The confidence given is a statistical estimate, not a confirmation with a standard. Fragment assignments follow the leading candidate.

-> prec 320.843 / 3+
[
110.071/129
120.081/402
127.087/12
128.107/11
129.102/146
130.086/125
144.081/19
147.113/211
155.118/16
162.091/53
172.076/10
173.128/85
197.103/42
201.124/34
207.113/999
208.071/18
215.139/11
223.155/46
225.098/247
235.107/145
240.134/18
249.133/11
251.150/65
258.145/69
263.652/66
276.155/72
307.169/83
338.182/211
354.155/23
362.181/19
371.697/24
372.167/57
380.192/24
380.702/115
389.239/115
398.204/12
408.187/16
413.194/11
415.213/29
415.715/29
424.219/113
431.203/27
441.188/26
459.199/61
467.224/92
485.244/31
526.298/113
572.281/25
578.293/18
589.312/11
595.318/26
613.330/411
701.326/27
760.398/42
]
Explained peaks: 147.113 is y1 | 276.155 is y2 | 389.239 is y3 | 526.298 is y4 | 263.652 is y4²⁺ | 613.330 is y5 | 307.169 is y5²⁺ | 760.398 is y6 | 380.702 is y6²⁺ | 424.219 is y7²⁺ | 201.124 is b2 | 572.281 is b5 | 129.102 is y1-H2O | 130.086 is y1-NH3 | 258.145 is y2-H2O | 595.318 is y5-H2O | 371.697 is y6-H2O²⁺ | 415.213 is y7-H2O²⁺ | 173.128 is a2 | 197.103 is SH-CO internal | 207.113 is SF-CO internal | 223.155 is HI-CO internal | 225.098 is SH internal | 235.107 is SF internal | 251.150 is HI internal | 338.182 is SHI internal | 354.155 is FSH-H2O internal | 362.181 is HIE-H2O internal | 372.167 is FSH internal | 380.192 is HIE internal | 459.199 is SFSH internal | 467.224 is SHIE internal | 110.071 is immonium H | 120.081 is immonium F | 415.715 is y7-H2O²⁺ isotope
Leading candidate: LSFSHIEK (confident)
PTMs: none
Calculated mass: 959.5076 Da
Cleavages seen: 7 of 7
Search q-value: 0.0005
Protein: Cyclic GMP-AMP synthase (CGAS, Q8N884)
Location: 377-384
Precursor neutral mass: 959.507 Da
Residues the ladder does not order: none

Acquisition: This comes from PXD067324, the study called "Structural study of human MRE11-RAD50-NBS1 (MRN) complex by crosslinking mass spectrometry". The sample is from Homo sapiens. The sample: material: purified recombinant MRN complex with ATM and DNA; strain: Expi293F (expression host); treatment: BS3 crosslinking with 80 bp dsDNA, ATP and ATM; extract: in-gel trypsin digest. The enzyme used for digestion was trypsin. Spectra from Orbitrap Exploris 480. Fragment peaks have been charge-reduced to 1+ wherever their charge could be determined.